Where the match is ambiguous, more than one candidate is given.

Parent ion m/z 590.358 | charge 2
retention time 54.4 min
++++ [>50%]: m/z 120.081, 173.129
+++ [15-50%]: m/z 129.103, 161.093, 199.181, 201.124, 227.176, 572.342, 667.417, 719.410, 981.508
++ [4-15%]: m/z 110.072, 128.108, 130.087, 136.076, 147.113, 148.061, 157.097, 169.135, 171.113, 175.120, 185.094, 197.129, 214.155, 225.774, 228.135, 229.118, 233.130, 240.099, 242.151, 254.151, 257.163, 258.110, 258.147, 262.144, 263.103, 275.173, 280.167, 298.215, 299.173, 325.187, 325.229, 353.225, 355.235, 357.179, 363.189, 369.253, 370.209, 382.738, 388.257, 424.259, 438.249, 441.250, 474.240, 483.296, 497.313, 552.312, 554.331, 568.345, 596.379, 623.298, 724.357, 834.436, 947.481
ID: ILAAVGAAPVGVAA (strong, 90%)
Mods: none; Formula: C54H94N14O15; Share of listed intensity explained: 17%; Bonds covered: 6 of 13; Measured neutral mass: 1178.701 Da; Order not fixed by the main ion series: V5-A7, P9-V12
Identified fragments: y2 161.093, b2 227.176, b3 298.215, b4 369.253, b7 596.379, b8 667.417, y3-18 242.151, y4-18 299.173, a2 199.181
Probably co-isolated: SIFDFPSIQK [z=2] - y1 147.113, b2 201.124, y2 275.173, y3 388.257, y5 572.342, y6 719.410, y7 834.436, y8 981.508

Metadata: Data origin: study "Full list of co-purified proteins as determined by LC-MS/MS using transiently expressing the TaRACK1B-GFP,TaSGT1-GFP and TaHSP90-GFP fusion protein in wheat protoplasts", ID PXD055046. Organism(s): Triticum aestivum. Experimental condition: material: protoplasts; genotype: transient expression of TaSGT1-GFP; treatment: bait TaSGT1-GFP; time: 16 h after transfection; extract: immunoprecipitation eluate. Protein cleavage by trypsin. MS/MS fragmentation: HCD.